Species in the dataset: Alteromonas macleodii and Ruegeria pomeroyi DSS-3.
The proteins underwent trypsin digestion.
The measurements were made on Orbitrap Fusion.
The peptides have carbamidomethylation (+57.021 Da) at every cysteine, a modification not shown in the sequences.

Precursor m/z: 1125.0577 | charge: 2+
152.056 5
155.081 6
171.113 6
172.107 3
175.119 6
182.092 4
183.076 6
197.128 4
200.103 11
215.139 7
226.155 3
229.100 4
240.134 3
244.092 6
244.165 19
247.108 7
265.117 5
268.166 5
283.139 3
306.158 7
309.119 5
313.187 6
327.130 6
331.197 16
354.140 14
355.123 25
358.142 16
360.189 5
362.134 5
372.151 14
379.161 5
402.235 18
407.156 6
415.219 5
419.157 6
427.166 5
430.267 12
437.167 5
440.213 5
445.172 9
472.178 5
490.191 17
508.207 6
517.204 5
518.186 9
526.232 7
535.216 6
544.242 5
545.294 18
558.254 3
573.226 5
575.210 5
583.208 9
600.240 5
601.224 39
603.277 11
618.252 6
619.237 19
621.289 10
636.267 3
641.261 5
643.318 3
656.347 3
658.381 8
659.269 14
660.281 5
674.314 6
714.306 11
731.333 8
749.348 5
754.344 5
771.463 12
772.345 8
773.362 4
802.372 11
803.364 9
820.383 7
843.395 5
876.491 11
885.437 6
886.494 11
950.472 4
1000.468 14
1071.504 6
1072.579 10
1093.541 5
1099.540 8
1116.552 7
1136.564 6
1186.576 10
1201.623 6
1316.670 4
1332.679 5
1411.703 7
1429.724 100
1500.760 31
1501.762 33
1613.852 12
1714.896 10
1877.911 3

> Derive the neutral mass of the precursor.
It is 2248.101 Da, since (m/z − 1.00728) × 2 gives that value.

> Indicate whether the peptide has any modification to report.
Negative.

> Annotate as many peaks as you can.
y2 +PK = 244.165 | y3 +S = 331.197 | y4 +V = 430.267 | y5 +D = 545.294 | y6 +I = 658.381 | y7 +L = 771.463 | y8 +D = 886.494 | y10 +SV = 1072.579 | y11 +E = 1201.623 | y12 +M = 1332.679 | y13 +P = 1429.724 | y14 +A = 1500.760 | y15 +L = 1613.852 | y16 +T = 1714.896 | b2 +QA = 200.103 | b4 +GD = 372.151 | b5 +Y = 535.216 | b6 +T = 636.267 | b7 +L = 749.348 | b8 +A = 820.383 | y2-H2O = 226.155 | y3-H2O = 313.187 | y13-H2O = 1411.703 | b2-H2O = 182.092 | b2-NH3 = 183.076 | b4-H2O = 354.140 | b4-NH3 = 355.123 | b5-H2O = 517.204 | b5-NH3 = 518.186 | b6-H2O = 618.252 | b6-NH3 = 619.237 | b7-H2O = 731.333 | b8-H2O = 802.372 | b8-NH3 = 803.364 | a2 = 172.107 | p-NH3 2+ = 1116.552 | internal TL-H2O = 197.128 | internal TL = 215.139 | internal PM = 229.100 | internal AGD = 244.092 | internal YT-H2O = 247.108 | internal YT = 265.117 | internal PME = 358.142 | internal AGDY = 407.156 | internal SVDL = 415.219 | internal GDYT = 437.167 | internal PMESV = 544.242 | internal PMESVD = 659.269 | y14 isotope = 1501.762

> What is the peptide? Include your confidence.
QAGDYTLAPMESVDLIDVSPK
Match confidence: almost certain
Not ruled out: none

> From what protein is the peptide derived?
DNA-directed RNA polymerase subunit beta (rpoB, Q5LMQ5, Ruegeria pomeroyi), residues 658 to 678.

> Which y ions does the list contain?
y2, y3, y4, y5, y6, y7, y8, y10, y11, y12, y13, y14, y15 and y16.

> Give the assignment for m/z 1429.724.
m/z: 1429.724 | Ion: y13 | Description: the last 13 residues (PMESVDLIDVSPK), charge 1+